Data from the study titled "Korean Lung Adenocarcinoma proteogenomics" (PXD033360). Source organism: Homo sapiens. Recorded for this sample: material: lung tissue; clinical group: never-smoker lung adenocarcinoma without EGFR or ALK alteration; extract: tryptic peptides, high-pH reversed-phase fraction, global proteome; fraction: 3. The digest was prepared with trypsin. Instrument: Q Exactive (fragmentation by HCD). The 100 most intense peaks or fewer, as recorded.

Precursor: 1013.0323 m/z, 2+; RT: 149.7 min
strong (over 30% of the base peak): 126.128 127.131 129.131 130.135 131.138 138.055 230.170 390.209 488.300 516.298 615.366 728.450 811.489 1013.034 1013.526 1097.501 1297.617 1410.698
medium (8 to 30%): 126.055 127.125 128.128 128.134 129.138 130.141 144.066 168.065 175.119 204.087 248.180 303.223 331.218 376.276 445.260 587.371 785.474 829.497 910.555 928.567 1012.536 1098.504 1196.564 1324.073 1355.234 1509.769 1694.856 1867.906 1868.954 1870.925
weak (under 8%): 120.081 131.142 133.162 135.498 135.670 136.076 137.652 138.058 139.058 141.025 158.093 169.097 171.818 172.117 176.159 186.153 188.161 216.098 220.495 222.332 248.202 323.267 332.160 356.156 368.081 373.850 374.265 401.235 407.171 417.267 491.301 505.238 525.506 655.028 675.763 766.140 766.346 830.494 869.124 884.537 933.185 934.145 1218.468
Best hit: [TMT6plex]-TNAVITVPAYFNDSQR (confidence 99%)
Monoisotopic mass: 2024.0530 Da | Matched intensity: 72% | Bond coverage: 11 of 15 | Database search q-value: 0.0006 | Observed mass: 2024.050 Da
Annotated peaks: imm F at 120.081, reporter at 126.128, reporter at 127.125, reporter at 127.131, reporter at 128.128, reporter at 128.134, reporter at 129.131, reporter at 129.138, reporter at 130.135, reporter at 130.141, reporter at 131.138, reporter at 131.142, imm Y at 136.076, y1-NH3 at 158.093, int(PA) at 169.097, y1 at 175.119, int(SQ) at 216.098, intact tag at 230.170, a1 at 303.223, b1 at 331.218, int(PAY) at 332.160, y3 at 390.209, a2 at 417.267, b2 at 445.260, a3 at 488.300, y4 at 505.238, b3 at 516.298, a4 at 587.371, b4 at 615.366, b5 at 728.450, y6 at 766.346, b6-H2O at 811.489, b6 at 829.497, b6 isotope at 830.494, b7-H2O at 910.555, b7 at 928.567, parent 2+ at 1013.034, y9 at 1097.501, y9 isotope at 1098.504, y10 at 1196.564, y11 at 1297.617, y12 at 1410.698, y13 at 1509.769, y15 at 1694.856